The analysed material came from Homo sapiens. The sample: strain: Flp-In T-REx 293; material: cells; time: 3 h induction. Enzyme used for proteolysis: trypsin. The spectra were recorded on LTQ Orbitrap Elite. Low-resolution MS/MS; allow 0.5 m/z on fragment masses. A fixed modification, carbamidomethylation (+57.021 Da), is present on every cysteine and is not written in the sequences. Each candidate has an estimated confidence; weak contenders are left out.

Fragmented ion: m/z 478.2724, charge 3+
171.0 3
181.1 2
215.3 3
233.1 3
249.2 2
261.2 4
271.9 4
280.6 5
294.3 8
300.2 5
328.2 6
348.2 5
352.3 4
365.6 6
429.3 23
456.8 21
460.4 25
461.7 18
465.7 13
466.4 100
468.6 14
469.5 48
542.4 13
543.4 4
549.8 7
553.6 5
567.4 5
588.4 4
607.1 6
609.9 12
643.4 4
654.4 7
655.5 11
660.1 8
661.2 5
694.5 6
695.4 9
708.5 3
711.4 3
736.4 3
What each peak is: [(181.1, "y1 +R[+6.0201]"), (328.2, "y2 +F"), (429.3, "y3 +T"), (542.4, "y4 +L"), (643.4, "y5 +T"), (588.4, "b5"), (352.3, "b6++ +D"), (543.4, "y4 isotope")]
Interpretation: IK[+4.0251]NEVDSTLTFR[+6.0201]
Match confidence: 0.99
PTMs: a SILAC label on K2 and a heavy SILAC label on R12 | Chemical formula: C56[13C]6H99[2H]4N17O21 | Precursor mass error: -0.9 ppm | Share of listed intensity explained: 14% | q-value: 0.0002 | Source protein: Succinate dehydrogenase [ubiquinone] iron-sulfur subunit, mitochondrial (SDHB, P21912) | Location: 79-90 | Taxon: Homo sapiens | Observed mass: 1431.795 Da